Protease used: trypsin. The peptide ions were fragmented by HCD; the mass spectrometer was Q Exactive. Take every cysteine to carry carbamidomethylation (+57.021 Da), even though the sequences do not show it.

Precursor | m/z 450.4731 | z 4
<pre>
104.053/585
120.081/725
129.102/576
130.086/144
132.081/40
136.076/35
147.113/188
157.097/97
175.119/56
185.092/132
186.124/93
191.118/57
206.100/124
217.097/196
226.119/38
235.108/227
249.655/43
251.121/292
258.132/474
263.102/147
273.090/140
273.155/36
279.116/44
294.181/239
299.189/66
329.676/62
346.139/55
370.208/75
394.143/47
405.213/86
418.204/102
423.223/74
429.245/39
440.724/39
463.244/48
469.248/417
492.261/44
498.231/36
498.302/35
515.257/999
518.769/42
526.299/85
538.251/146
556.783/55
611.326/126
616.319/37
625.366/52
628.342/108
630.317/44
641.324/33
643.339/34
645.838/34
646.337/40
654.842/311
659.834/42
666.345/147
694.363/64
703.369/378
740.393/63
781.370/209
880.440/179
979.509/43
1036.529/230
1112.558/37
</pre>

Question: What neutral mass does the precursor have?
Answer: With 1.00728 as the proton mass, (m/z − 1.00728) × 4 = 1797.863 Da.

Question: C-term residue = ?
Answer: K = lysine.

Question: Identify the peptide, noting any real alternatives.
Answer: MFDPSGKGVVN[Deamidated]KDEFK
Est. probability: 0.99

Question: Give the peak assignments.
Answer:
- imm. M, 104.053
- imm. F, 120.081
- y1-H2O, 129.102
- y1-NH3, 130.086
- y1, 147.113
- internal GV, 157.097
- internal PS, 185.092
- internal GK, 186.124
- internal FD-CO, 235.108
- a2, 251.121
- internal FD, 263.102
- internal SGK, 273.155
- b2, 279.116
- y2, 294.181
- internal PSGK, 370.208
- b3, 394.143
- y3-H2O, 405.213
- y3, 423.223
- y7++, 440.724
- y13+++, 469.248
- y9++, 518.769
- internal PSGKGV, 526.299
- y4, 538.251
- y11++, 611.326
- y12-H2O++, 645.838
- y12-H2O++ 13C, 646.337
- y12++, 654.842
- y5, 666.345
- y13-H2O++, 694.363
- y13++, 703.369
- y6, 781.370
- y7, 880.440
- y8, 979.509
- y9, 1036.529

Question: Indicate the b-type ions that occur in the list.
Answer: b2 and b3.